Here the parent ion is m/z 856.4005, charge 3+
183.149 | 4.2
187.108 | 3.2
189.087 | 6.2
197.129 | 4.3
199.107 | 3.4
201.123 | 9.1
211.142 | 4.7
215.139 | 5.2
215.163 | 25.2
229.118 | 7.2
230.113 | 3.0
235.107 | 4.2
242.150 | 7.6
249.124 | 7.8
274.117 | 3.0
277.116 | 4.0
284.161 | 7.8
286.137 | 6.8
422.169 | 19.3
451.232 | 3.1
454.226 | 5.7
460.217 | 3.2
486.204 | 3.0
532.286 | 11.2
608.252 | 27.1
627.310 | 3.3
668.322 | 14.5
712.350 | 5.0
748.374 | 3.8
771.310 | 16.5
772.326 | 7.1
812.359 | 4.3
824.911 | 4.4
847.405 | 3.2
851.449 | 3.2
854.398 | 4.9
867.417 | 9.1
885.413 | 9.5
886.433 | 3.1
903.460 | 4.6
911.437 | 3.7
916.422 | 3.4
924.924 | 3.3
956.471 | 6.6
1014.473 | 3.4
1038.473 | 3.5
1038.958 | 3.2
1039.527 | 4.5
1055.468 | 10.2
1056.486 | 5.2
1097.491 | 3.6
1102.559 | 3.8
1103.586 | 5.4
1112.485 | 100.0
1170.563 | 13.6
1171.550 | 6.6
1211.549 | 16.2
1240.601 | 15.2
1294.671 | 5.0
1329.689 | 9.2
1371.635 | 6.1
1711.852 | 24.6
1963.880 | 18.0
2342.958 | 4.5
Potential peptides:
1. TSLSNPDGLAVDWVGGNLYWC[+57.0215]DK [highly likely, 90%]
PTMs: carbamidomethylation on C21; Formula: C114H167N29O37S; Explained intensity: 44%; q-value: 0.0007; Neutral mass: 2566.180 Da; Order not fixed by the main ion series: T1-S2, L3-A10, V11-D12, G16-L18, C21-K23
Ion assignments:
- y3, 422.17
- y4, 608.25
- y5, 771.31
- y8, 1055.47
- y9, 1112.49
- y10, 1211.55
- b2, 189.09
- b10, 956.47
- b12, 1170.56
- b3-H2O, 284.16
- b9-H2O, 867.42
- int(SL), 201.12
- int(GLA), 242.15

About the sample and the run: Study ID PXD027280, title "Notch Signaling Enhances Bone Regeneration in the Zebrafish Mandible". The sample is from Danio rerio. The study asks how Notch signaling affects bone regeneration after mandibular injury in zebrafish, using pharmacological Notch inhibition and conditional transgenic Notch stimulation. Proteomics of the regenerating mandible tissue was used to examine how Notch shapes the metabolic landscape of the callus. Recorded for this sample: material: regenerating mandible tissue. The proteins underwent trypsin digestion. The instrument used was Q Exactive HF. Multiply charged fragments may be listed at their singly charged m/z, since the data were charge-deconvoluted.